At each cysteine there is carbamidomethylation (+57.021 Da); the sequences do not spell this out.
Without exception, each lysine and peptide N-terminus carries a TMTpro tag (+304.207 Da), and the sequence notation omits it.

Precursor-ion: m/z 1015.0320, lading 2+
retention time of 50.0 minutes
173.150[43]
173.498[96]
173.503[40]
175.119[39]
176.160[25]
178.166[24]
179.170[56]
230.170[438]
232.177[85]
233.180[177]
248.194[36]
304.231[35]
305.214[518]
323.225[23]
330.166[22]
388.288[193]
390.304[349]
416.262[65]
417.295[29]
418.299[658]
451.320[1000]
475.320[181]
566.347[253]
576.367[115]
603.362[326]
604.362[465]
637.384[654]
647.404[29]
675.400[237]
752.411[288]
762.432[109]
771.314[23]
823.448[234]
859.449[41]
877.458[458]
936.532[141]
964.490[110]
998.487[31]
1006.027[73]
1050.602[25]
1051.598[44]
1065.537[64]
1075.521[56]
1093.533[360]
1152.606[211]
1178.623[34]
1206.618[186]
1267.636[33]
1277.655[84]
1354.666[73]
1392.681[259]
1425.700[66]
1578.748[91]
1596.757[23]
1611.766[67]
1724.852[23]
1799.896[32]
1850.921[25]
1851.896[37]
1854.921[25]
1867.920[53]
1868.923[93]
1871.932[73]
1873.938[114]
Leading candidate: LGEASDSELADADK
Match confidence: 99%
Modified residues: only the fixed ones
Molecular formula: C73[13C]14H143N17[15N]4O33
Bond coverage: 13 of 13
Source protein: Centrosomal protein 170 (Cep170, A0A0G2K315)
Stretches of unproven order: none
Identified fragments: {"305.214": "intact tag", "330.166": "int(SEL)", "390.304": "a1", "418.299": "b1", "451.320": "y1", "475.320": "b2", "566.347": "y2", "576.367": "a3", "604.362": "b3", "637.384": "y3", "647.404": "a4", "675.400": "b4", "752.411": "y4", "762.432": "b5", "823.448": "y5", "859.449": "b6-H2O", "877.458": "b6", "936.532": "y6", "964.490": "b7", "1006.027": "precursor-H2O^2", "1065.537": "a8", "1075.521": "b8-H2O", "1093.533": "b8", "1152.606": "y8", "1178.623": "a9", "1206.618": "b9", "1267.636": "y9", "1277.655": "b10", "1354.666": "y10", "1392.681": "b11", "1425.700": "y11", "1578.748": "b13", "1611.766": "y13"}

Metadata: organism=Rattus norvegicus. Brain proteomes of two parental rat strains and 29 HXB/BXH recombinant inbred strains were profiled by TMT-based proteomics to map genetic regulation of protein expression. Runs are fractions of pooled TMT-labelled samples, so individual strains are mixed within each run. Recorded for this sample: material: whole brain. The protein sample was treated with trypsin for digestion. Instrument = Orbitrap Fusion; fragmentation = HCD.